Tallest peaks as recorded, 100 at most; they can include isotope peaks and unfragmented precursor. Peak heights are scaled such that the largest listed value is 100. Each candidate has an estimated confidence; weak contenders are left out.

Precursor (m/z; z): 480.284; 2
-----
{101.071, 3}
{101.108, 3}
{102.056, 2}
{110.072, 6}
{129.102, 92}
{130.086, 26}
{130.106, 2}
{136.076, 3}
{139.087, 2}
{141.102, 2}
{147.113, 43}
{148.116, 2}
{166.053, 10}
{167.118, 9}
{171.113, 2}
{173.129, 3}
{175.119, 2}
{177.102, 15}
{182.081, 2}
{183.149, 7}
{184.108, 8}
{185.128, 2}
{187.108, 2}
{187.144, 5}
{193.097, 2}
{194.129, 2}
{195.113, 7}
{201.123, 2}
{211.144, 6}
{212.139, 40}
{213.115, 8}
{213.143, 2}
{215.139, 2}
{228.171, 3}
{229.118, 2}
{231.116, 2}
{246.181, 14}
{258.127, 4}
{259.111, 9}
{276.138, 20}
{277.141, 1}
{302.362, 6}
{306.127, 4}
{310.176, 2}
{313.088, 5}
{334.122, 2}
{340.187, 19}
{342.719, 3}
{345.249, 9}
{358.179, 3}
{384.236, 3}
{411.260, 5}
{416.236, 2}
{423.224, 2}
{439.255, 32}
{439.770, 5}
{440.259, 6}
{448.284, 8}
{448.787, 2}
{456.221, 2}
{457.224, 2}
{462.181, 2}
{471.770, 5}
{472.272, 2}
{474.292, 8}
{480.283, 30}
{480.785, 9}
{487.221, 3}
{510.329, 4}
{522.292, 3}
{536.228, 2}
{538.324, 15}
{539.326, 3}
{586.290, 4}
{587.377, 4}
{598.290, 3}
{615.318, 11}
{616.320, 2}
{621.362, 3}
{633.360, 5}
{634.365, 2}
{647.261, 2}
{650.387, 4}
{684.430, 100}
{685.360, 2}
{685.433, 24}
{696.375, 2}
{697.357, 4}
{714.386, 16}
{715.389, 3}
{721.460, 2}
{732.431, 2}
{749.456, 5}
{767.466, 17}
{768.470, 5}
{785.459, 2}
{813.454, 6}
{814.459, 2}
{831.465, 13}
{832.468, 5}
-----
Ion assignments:
  147.11 y1
  246.18 y2
  345.25 y3
  474.29 y4
  587.38 y5
  684.43 y6
  342.72 y6²⁺
  831.47 y7
  416.24 y7²⁺
  276.14 b2
  615.32 b5
  714.39 b6
  813.45 b7
  129.10 y1-H2O
  130.09 y1-NH3
  228.17 y2-H2O
  767.47 y7-CH4SO
  384.24 y7-CH4SO²⁺
  212.14 b2-CH4SO
  258.13 b2-H2O
  259.11 b2-NH3
  598.29 b5-NH3
  650.39 b6-CH4SO
  696.38 b6-H2O
  697.36 b6-NH3
  749.46 b7-CH4SO
  101.11 a1
  785.46 a7
  448.28 precursor-CH4SO²⁺
  471.77 precursor-NH3²⁺
  480.28 precursor²⁺
  183.15 int PI-CO
  201.12 int EV-CO
  211.14 int PI
  229.12 int EV
  340.19 int PIE
  358.18 int M[Oxidation]PI
  439.26 int PIEV
  487.22 int M[Oxidation]PIE
  538.32 int PIEVV
  102.06 E immonium
  130.11 y1-H2O M+1
  148.12 y1 M+1
  213.14 b2-CH4SO M+1
  277.14 b2 M+1
  440.26 int PIEV M+1
  448.79 precursor-CH4SO²⁺ M+1
  472.27 precursor-NH3²⁺ M+1
  480.79 precursor²⁺ M+1
  539.33 int PIEVV M+1
  616.32 b5 M+1
  685.43 y6 M+1
  715.39 b6 M+1
  768.47 y7-CH4SO M+1
  814.46 b7 M+1
  832.47 y7 M+1
Sequences that fit:
  KM[Oxidation]PIEVVK	99%
Chemical formula: C43H78N10O12S | Intensity explained: 80% | Cleavages seen: 7 of 7 | Residues whose order the peaks leave open: none

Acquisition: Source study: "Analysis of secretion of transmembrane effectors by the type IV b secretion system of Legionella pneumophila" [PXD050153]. The origin of the sample is Legionella pneumophila. Digestion was done with trypsin. Instrument: Q Exactive (fragmentation by HCD).